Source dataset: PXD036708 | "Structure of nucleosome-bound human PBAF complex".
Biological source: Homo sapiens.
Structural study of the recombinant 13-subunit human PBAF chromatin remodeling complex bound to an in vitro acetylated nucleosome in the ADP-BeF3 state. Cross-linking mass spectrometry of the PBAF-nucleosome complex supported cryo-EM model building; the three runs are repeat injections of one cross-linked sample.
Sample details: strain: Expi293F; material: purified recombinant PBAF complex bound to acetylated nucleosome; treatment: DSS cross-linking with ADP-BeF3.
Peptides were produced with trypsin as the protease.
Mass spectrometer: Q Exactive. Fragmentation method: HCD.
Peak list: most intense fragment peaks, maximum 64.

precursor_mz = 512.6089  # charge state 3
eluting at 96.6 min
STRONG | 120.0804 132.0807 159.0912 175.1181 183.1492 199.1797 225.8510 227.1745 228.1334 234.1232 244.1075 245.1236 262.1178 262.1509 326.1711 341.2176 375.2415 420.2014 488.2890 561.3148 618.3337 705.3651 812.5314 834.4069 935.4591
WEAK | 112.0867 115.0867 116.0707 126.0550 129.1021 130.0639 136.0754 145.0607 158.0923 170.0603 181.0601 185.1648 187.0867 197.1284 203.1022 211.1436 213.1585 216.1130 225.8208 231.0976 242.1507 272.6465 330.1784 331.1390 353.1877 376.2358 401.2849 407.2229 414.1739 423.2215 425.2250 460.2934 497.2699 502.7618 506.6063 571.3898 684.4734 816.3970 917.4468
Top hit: ILNFLTESGWISR (prob. 0.99)
Modified residues: none
Chemical formula: C71H110N18O20
Monoisotopic mass: 1534.8144 Da
Intensity explained: 72%
Bond coverage: 11 of 12
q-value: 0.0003
From protein: Transcriptional adapter 2-beta (TADA2B, Q86TJ2)
Location: 405-417
Species: Homo sapiens
Residues the ladder does not order: none
Identified fragments: 175.1181 y1+ | 262.1509 y2+ | 375.2415 y3+ | 561.3148 y4+ | 618.3337 y5+ | 705.3651 y6+ | 353.1877 y6++ | 834.4069 y7+ | 935.4591 y8+ | 227.1745 b2+ | 341.2176 b3+ | 488.2890 b4+ | 158.0923 y1-NH3+ | 245.1236 y2-NH3+ | 272.6465 y4-NH3++ | 816.3970 y7-H2O+ | 917.4468 y8-H2O+ | 199.1797 a2+ | 460.2934 a4+ | 506.6063 prec-H2O+++ | 145.0607 internal-SG | 203.1022 internal-TE-CO | 216.1130 internal-GW-CO | 228.1334 internal-LN | 231.0976 internal-TE | 234.1232 internal-NF-CO | 244.1075 internal-GW | 262.1178 internal-NF | 331.1390 internal-SGW | 112.0867 Imm-R-NH3 | 120.0804 Imm-F | 159.0912 Imm-W